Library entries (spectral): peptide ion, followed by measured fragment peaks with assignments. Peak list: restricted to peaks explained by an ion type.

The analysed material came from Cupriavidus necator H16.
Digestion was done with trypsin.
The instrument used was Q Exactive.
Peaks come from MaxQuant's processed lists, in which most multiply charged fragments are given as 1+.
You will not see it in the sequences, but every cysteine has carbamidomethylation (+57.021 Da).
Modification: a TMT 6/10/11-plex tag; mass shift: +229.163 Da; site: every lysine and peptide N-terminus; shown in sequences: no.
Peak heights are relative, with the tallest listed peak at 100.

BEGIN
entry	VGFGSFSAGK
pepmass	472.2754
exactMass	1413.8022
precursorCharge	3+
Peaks
(120.082 100) [Imm-F]
(159.078 5) [int(SA)]
(207.114 5) [int(SF-CO)]
(217.099 5) [int(SF-H2O)]
(230.172 30) [tag ion]
(235.109 2) [int(SF)]
(301.246 6) [a1]
(329.242 9) [b1]
(376.278 15) [y1]
(386.262 13) [b2]
(433.300 59) [y2]
(504.336 29) [y3]
(533.331 12) [b3]
(562.358 2) [a4]
(590.353 20) [b4]
(591.368 20) [y4]
(649.390 17) [a5]
(659.374 18) [b5-H2O]
(677.385 31) [b5]
(796.457 6) [a6]
(824.454 4) [b6]
(893.475 6) [b7-H2O]
END
Confidence: very strong

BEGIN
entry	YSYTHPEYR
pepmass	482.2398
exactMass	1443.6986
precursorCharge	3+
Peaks
(102.056 2) [Imm-E]
(110.072 100) [Imm-H]
(112.088 6) [Imm-R-NH3]
(136.076 23) [Imm-Y]
(158.093 10) [y1-NH3]
(175.120 26) [y1]
(199.109 5) [int(PE-CO)]
(227.104 10) [int(PE)]
(230.171 35) [tag ion]
(321.157 7) [y2-NH3]
(338.184 31) [y2]
(365.242 3) [a1]
(390.167 2) [int(PEY)]
(393.235 10) [b1]
(452.272 3) [a2]
(462.257 3) [b2-H2O]
(467.226 9) [y3]
(480.267 19) [b2]
(547.252 6) [y4-NH3]
(564.279 54) [y4]
(615.335 10) [a3]
(625.320 3) [b3-H2O]
(643.330 22) [b3]
(716.382 7) [a4]
(726.368 10) [b4-H2O]
(744.378 18) [b4]
END
Confidence: very strong

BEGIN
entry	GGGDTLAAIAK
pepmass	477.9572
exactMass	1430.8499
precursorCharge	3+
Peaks
(157.135 14) [int(LA-CO)]
(185.130 7) [int(LA)]
(230.172 56) [tag ion]
(376.278 65) [y1]
(447.315 100) [y2]
(516.264 37) [b4]
(560.399 25) [y3]
(589.317 10) [a5]
(599.302 28) [b5-H2O]
(617.312 83) [b5]
(631.436 17) [y4]
(702.402 12) [a6]
(702.472 8) [y5]
(712.387 13) [b6-H2O]
(730.396 41) [b6]
(773.439 3) [a7]
(801.432 26) [b7]
(872.470 15) [b8]
END
Confidence: very strong